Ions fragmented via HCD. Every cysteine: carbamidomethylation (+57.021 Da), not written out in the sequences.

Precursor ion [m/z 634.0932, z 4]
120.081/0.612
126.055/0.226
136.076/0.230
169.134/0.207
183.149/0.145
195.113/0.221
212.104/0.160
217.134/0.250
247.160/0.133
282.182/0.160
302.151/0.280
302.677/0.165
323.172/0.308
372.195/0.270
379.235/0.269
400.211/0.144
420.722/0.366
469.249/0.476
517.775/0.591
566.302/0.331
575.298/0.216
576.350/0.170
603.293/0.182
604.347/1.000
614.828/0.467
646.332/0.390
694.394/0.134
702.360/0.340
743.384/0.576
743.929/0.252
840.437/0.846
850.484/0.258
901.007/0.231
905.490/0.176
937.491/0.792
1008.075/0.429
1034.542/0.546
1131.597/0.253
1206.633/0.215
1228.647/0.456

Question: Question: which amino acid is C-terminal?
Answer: It is arginine (R).

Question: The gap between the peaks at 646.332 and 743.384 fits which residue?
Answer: Here the gap is 97.052, a match for proline (P) with its residue mass of 97.053.

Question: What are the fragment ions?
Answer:
646.332 → y_6+
743.384 → y_7+
372.195 → y_7++
840.437 → y_8+
420.722 → y_8++
937.491 → y_9+
469.249 → y_9++
1034.542 → y_10+
517.775 → y_10++
1131.597 → y_11+
566.302 → y_11++
1228.647 → y_12+
614.828 → y_12++
282.182 → b_3+
379.235 → b_4+
604.347 → b_6+
905.490 → b_9+
1206.633 → b_12+
183.149 → a_2+
576.350 → a_6+
195.113 → int. PP
212.104 → int. GPG
302.151 → int. PFG
323.172 → int. PPQ
603.293 → int. PFGPGF
120.081 → imm(F)
136.076 → imm(Y)

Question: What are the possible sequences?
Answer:
#1 PLAPPQPFGPGFVPPPPPPPYGPGR, 99%

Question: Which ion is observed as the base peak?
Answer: That's b_6+ at m/z 604.347, in other words the first 6 residues (PLAPPQ), charge 1+.